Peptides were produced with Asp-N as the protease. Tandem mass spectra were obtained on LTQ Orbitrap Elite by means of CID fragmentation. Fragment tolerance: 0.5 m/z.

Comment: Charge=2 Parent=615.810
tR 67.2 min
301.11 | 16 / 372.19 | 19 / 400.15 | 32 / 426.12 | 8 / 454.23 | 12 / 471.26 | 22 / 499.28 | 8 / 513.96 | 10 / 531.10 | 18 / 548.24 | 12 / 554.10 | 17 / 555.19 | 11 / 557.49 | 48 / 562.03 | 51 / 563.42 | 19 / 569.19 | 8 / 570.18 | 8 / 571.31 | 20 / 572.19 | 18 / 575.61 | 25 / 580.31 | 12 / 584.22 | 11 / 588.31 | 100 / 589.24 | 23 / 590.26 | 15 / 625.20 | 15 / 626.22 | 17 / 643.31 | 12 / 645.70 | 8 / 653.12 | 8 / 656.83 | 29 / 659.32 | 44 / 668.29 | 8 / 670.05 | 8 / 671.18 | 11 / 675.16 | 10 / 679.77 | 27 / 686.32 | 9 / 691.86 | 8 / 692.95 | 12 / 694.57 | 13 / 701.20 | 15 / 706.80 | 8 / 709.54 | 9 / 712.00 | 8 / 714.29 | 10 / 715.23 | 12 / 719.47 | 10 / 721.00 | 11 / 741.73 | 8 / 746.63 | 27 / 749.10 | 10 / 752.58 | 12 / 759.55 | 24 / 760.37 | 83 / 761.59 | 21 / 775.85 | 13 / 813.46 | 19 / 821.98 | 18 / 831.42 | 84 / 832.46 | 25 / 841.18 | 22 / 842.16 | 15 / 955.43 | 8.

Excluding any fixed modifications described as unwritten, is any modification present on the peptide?
No, nothing to report.

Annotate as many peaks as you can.
588.31,y5
659.32,y6
760.37,y7
831.42,y8
301.11,b3
400.15,b4
471.26,b5
643.31,b7
955.43,b10
454.23,b5-NH3
626.22,b7-NH3
372.19,a4
571.31,y5-NH3 or b11^2
589.24,y5+i
832.46,y8+i

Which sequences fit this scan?
DANVATAPKSWA [confident, 99%]

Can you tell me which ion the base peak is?
The ion observed at m/z 588.31 is y5. It represents the last 5 residues (PKSWA), charge 1+.